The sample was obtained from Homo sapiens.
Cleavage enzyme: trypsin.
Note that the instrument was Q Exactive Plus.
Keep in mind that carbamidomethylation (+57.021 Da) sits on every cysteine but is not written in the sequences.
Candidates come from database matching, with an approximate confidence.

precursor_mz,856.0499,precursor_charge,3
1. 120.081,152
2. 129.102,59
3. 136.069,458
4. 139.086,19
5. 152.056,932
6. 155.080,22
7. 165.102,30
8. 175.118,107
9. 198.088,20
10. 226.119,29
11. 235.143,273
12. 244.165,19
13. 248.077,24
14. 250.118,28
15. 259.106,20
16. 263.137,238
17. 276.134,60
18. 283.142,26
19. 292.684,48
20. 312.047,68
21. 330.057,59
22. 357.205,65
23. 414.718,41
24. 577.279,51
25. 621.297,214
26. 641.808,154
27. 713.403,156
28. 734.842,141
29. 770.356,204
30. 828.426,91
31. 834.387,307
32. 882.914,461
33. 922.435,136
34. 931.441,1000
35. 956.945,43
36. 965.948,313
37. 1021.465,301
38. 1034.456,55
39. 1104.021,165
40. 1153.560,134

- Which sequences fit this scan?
  VYFQS[Phospho]PPGAAGEGPGGADDEGPVRR, 0.99

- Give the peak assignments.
  931.441 = y20(2+); 882.914 = y19(2+); 965.948 = y21-H3PO4(2+); 834.387 = y18(2+); 235.143 = a2; 263.137 = b2; 770.356 = y16(2+); 713.403 = y6; 641.808 = y13(2+); 120.081 = Imm-F; 734.842 = y15(2+); 922.435 = y20-H2O(2+); 175.118 = y1; 828.426 = y7; 357.205 = y6(2+); 276.134 = int. FQ; 292.684 = y5(2+); 414.718 = y7(2+); 226.119 = int. PGA; 283.142 = int. PGGA; 155.080 = int. PG